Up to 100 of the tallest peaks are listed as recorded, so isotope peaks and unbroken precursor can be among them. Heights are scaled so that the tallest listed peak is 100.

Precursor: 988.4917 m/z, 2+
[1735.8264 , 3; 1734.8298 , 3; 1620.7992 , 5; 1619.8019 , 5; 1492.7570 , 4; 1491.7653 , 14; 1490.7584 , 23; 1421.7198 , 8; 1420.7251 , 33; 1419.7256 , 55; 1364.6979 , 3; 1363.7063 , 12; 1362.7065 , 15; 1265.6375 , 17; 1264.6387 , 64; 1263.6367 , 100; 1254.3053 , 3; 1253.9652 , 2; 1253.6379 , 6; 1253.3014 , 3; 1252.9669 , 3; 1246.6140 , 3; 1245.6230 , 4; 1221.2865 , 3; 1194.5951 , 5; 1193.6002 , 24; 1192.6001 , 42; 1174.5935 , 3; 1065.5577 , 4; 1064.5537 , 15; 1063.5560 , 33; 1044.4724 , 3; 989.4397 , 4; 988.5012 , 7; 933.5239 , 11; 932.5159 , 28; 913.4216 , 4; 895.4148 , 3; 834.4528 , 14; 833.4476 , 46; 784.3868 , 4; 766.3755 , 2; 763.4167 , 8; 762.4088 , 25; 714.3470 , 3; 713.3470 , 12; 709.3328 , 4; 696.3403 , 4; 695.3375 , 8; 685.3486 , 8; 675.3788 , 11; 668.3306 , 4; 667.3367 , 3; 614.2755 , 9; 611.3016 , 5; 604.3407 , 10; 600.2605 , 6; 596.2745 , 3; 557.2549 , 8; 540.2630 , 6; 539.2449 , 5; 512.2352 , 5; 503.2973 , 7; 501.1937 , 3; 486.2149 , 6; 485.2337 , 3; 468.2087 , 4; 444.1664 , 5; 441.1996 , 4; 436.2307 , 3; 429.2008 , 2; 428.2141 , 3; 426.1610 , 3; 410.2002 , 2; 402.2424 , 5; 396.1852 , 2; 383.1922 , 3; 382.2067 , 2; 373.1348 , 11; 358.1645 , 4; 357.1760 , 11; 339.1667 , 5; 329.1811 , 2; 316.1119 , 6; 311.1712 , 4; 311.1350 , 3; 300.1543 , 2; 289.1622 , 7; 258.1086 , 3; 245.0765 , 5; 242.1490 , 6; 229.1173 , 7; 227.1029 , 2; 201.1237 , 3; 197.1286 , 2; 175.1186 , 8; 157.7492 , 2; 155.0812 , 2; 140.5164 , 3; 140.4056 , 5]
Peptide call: GALDEAGVAEMVASATTLNR (near certain, 99%)
PTMs: none
Formula: C81H138N24O31S
Precursor mass error: +0.4 ppm
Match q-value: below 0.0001
Source protein: Selenide, water dikinase (selD, A1B5L3)
Position in protein: 191-210
Annotation: 1263.6367 (y12) | 1264.6387 (y12 iso1) | 1419.7256 (y14) | 833.4476 (y8) | 1192.6001 (y11) | 1420.7251 (y14 iso1) | 1063.5560 (y10) | 932.5159 (y9) | 762.4088 (y7) | 1193.6002 (y11 iso1) | 1490.7584 (y15) | 1265.6375 (y12 iso2) | 1064.5537 (y10 iso1) | 1362.7065 (y13) | 834.4528 (y8 iso1) | 1491.7653 (y15 iso1) | 713.3470 (b8) | 1363.7063 (y13 iso1) | 675.3788 (y6) | 933.5239 (y9 iso1) | 357.1760 (b4) | 373.1348 (int(DEAG)) | 604.3407 (y5) | 614.2755 (b7) | 1421.7198 (y14 iso2) | 763.4167 (y7 iso1) | 175.1186 (y1) | 685.3486 (a8) | 695.3375 (b8-H2O) | 557.2549 (b6) | 503.2973 (y4) | 229.1173 (int(LD)) | 289.1622 (y2) | 486.2149 (b5) | 316.1119 (int(DEA)) | 242.1490 (b3) | 539.2449 (b6-H2O) | 1194.5951 (y11 iso2) | 339.1667 (b4-H2O) | 245.0765 (int(DE)) | 402.2424 (y3) | 1620.7992 (y16 iso1) | 1619.8019 (y16) | 784.3868 (b9) | 1065.5577 (y10 iso2) | 913.4216 (b10) | 1245.6230 (y12-H2O) | 468.2087 (b5-H2O) | 696.3403 (b8-H2O iso1) | 1492.7570 (y15 iso2) | 596.2745 (b7-H2O) | 1735.8264 (y17 iso1) | 1174.5935 (y11-H2O) | 258.1086 (int(EAG)) | 1364.6979 (y13 iso2) | 1734.8298 (y17) | 895.4148 (b10-H2O) | 201.1237 (int(LD-CO)) | 714.3470 (b8 iso1) | 1044.4724 (b11) | 329.1811 (a4) | 429.2008 (int(ALDE)) | 766.3755 (b9-H2O) | 300.1543 (int(ALD))

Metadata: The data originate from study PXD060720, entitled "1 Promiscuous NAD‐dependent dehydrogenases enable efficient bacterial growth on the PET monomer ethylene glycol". Species sampled: Paracoccus denitrificans SD1. The digesting enzyme was trypsin. Mass spectrometer Orbitrap Exploris 480, fragmentation HCD.